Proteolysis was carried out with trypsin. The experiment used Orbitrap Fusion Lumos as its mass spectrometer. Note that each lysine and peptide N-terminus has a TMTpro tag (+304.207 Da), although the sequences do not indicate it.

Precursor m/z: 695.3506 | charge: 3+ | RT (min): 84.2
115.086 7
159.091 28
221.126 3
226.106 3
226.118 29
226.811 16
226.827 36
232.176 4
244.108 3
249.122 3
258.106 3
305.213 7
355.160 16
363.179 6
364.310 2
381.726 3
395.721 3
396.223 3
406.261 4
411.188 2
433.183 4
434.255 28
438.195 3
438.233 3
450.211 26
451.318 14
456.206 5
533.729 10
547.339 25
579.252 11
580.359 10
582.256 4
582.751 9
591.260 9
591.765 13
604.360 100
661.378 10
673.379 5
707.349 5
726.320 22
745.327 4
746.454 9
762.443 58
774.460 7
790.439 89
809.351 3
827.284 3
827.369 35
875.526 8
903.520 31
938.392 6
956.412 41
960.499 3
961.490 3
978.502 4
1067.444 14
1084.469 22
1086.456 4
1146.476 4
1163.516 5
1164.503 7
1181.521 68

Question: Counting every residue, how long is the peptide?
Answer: Peptide length = 15 residues.

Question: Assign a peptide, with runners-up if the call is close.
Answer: ELGWLPQETFESGMR, 99%

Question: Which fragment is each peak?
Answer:
159.09  immonium W
221.13  int TF-CO
226.12  int PQ
244.11  int GW
249.12  int TF
258.11  int QE
305.21  cleaved tag
355.16  int PQE
363.18  y3
406.26  a1
433.18  y4-NH3
434.26  b1
450.21  y4
456.21  int PQET
533.73  y9-H2O^2
547.34  b2
579.25  y5
582.26  y10-H2O^2
582.75  y10-NH3^2
591.26  y10^2
604.36  b3
726.32  y6
762.44  a4
790.44  b4
809.35  y7-H2O
827.37  y7
875.53  a5
903.52  b5
938.39  y8-H2O
956.41  y8
1067.44  y9-NH3
1084.47  y9
1163.52  y10-H2O
1164.50  y10-NH3
1181.52  y10

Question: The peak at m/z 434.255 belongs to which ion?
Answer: The peak at m/z 434.255 belongs to b1, i.e. the first residue (E), charge 1+.

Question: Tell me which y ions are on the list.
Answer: y3, y4, y5, y6, y7, y8, y9 and y10.